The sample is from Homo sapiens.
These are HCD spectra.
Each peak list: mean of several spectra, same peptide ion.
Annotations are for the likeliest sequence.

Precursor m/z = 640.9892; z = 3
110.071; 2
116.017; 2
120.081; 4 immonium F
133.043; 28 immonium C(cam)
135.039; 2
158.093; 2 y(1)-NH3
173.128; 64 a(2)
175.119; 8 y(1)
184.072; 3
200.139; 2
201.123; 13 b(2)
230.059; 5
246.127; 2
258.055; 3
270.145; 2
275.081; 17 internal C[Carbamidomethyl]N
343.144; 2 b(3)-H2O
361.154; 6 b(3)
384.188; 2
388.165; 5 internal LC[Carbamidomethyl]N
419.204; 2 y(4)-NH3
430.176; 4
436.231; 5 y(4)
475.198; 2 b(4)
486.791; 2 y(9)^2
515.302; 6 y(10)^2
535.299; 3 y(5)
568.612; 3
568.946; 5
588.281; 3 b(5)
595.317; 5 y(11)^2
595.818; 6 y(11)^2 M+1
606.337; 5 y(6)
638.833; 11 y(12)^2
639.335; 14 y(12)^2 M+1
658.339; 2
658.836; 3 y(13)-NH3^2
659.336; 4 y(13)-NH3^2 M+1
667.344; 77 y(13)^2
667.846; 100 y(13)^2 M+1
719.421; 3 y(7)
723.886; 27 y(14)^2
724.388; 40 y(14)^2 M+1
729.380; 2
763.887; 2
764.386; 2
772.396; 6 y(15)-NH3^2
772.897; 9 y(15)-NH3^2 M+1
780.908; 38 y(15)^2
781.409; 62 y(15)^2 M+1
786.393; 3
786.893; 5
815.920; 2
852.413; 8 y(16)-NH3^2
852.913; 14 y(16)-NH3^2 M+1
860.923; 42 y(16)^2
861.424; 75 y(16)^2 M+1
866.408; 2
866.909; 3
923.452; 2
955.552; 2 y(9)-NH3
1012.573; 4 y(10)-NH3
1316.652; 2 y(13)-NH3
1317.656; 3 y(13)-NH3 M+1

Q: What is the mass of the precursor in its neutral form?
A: From (m/z − 1.00728) × 3 we get 1919.946 Da.

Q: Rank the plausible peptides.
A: {"SLC[Carbamidomethyl]NLGSC[Carbamidomethyl]GPRIAVGGFR": "very high"}

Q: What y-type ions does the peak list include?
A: y1, y4, y5, y6, y7, y9, y10, y11, y12, y13, y14, y15 and y16.

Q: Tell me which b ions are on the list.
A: b2, b3, b4 and b5.

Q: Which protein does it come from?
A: Keratin, type II cuticular Hb5 (KRT85, P78386), residues 55 to 72.